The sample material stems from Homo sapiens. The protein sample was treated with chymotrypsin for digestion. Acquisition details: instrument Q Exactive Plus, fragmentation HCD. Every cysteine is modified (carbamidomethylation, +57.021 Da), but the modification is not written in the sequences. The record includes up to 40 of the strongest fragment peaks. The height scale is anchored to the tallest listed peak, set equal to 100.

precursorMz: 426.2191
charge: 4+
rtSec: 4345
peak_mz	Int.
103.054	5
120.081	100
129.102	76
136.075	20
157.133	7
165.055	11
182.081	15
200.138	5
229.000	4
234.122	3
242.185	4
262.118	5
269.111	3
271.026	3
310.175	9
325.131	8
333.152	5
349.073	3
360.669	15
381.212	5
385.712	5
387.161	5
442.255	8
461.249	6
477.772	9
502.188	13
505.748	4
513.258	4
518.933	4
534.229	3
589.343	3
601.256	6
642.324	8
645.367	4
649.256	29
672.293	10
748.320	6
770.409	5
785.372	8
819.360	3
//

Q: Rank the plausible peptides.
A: FDRDDVALKNFAKY (99%)

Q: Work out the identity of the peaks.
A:
mz,ion
120.081,imm. F
136.075,imm. Y
182.081,y1
200.138,int. AK
234.122,int. NF-CO
242.185,int. LK
262.118,int. NF
310.175,y2
325.131,b5 2+
333.152,int. NFA
381.212,y3
385.712,y6 2+
387.161,int. DRD
442.255,y7 2+
461.249,int. KNFA
477.772,y8 2+
502.188,int. DRDD
518.933,y13 3+
534.229,b4
642.324,y5
649.256,b5
748.320,b6
819.360,b7

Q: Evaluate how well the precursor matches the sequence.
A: The error is -2.9 ppm, given a calculated m/z of 426.2203.

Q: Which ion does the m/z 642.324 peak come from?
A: What appears at m/z 642.324 is y5, namely the last 5 residues (NFAKY), charge 1+.

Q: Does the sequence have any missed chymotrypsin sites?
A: 3 skipped, after F1, L8 and F11.